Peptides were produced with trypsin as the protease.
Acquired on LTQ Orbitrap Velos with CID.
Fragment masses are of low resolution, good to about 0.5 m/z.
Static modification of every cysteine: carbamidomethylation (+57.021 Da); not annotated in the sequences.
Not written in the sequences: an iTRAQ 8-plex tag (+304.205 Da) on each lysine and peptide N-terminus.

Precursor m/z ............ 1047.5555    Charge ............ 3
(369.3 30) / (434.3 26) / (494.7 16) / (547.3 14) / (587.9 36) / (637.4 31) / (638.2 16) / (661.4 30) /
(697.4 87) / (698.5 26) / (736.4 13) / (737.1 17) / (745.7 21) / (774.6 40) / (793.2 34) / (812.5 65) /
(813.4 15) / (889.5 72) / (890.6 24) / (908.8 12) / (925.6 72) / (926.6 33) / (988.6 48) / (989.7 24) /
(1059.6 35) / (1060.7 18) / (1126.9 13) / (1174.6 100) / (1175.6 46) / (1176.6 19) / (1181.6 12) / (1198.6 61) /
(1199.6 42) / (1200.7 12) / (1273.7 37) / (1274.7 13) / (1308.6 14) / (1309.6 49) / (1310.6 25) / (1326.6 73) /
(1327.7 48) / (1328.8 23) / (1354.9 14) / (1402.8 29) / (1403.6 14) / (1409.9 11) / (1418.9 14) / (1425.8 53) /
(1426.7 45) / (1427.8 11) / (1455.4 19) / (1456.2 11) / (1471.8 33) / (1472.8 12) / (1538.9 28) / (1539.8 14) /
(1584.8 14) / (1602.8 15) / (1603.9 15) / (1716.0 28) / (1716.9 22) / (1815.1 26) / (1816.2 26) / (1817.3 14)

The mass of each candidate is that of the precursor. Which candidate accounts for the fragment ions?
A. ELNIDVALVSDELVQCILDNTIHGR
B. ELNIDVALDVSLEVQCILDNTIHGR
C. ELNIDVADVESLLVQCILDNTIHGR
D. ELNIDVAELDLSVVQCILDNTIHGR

Answer: C

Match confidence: 99%
Ions assigned: 369.3 is y3+, 697.4 is y6+, 812.5 is y7+, 925.6 is y8+, 1198.6 is y10+, 1326.6 is y11+, 1425.8 is y12+, 1538.9 is y13+, 1126.9 is y20++, 434.3 is b1+, 547.3 is b2+, 661.4 is b3+, 774.6 is b4+, 889.5 is b5+, 988.6 is b6+, 1059.6 is b7+, 1174.6 is b8+, 587.9 is b8++, 1273.7 is b9+, 637.4 is b9++, 1402.8 is b10+, 1602.8 is b12+, 1716.0 is b13+, 1815.1 is b14+, 1455.4 is b23++, 1181.6 is y10-NH3+, 1308.6 is y11-H2O+, 1309.6 is y11-NH3+, 1471.8 is b11-H2O+, 793.2 is b12-H2O++, 698.5 is y6+ isotope, 813.4 is y7+ isotope, 890.6 is b5+ isotope, 926.6 is y8+ isotope, 989.7 is b6+ isotope, 1060.7 is b7+ isotope, 1175.6 is b8+ isotope, 1199.6 is y10+ isotope, 1274.7 is b9+ isotope, 1310.6 is y11-NH3+ isotope, 1327.7 is y11+ isotope, 1403.6 is b10+ isotope, 1426.7 is y12+ isotope, 1539.8 is y13+ isotope, 1603.9 is b12+ isotope, 1716.9 is b13+ isotope, 1816.2 is b14+ isotope